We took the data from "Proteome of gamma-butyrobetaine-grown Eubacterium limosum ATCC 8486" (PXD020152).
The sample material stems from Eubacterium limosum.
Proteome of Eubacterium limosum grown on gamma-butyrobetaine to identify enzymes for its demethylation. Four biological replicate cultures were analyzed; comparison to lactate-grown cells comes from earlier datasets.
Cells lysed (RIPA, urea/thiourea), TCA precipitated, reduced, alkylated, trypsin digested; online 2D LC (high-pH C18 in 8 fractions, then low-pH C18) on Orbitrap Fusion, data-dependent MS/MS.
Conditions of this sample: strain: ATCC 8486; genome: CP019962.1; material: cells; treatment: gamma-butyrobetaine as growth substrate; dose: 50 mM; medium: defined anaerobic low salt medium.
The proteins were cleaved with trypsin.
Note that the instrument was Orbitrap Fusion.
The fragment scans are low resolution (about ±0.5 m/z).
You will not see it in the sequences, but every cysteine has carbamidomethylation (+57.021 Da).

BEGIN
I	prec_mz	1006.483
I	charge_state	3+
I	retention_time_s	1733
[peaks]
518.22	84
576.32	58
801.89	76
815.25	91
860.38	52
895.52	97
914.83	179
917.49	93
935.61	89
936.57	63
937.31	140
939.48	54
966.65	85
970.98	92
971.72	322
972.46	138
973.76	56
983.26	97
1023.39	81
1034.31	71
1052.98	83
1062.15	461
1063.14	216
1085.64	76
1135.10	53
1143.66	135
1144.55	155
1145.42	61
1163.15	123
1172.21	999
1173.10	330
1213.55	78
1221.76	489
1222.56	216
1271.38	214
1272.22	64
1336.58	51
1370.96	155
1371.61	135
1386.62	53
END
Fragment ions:
y23(2+)	1172.21
y24(2+)	1221.76
y21(2+)	1062.15
y25(2+)	1271.38
y27(3+)	914.83
y12	1144.55
y27(2+)	1370.96
b17(2+)	937.31
y10	972.46
y22(2+)	1143.66
y23-18(2+)	1163.15
y19(2+)	983.26
b8	895.52
y6	518.22
y21-18(2+)	1052.98
b19(2+)	1023.39
y16(2+)	801.89
y12+i	1145.42
b5	576.32
y18(2+)	939.48
b27(2+)	1386.62
Candidates:
1. IYAEVVGYGTSCDAHHITAPLEDGSGAVK (confidence 90%)
Formula: C131H201N35O45S | Calculated monoisotopic mass: 3016.4237 Da | Share of listed intensity explained: 64% | Bonds covered: 13 of 28 | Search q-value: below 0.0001 | Order not fixed by the main ion series: I1-Y2, A3-E4, G9-T10, C12-D13, A14-I17, T18-A19, P20-D23, G24-A27, V28-K29